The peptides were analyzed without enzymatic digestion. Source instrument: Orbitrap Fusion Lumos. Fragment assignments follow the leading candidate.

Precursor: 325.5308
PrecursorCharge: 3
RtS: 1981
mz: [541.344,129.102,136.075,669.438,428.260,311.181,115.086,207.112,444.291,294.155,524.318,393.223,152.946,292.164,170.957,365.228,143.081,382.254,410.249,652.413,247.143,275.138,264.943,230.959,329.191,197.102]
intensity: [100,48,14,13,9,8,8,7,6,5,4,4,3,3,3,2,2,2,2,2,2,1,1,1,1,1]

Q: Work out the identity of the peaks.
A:
ion	m/z
a2	115.086
immonium Y	136.075
b2	143.081
int(YK)	292.164
int(PGR)	311.181
int(PGRV)	410.249
y4	444.291
y5-NH3	524.318
y5	541.344
y6-NH3	652.413
y6	669.438

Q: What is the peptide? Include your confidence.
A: AAYKPGRVL (near certain, 99%)

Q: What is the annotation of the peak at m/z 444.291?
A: The m/z 444.291 peak is y4, meaning the last 4 residues (GRVL), charge 1+.

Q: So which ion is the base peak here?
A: The m/z 541.344 peak is y5, meaning the last 5 residues (PGRVL), charge 1+.

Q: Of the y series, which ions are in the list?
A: y4, y5 and y6.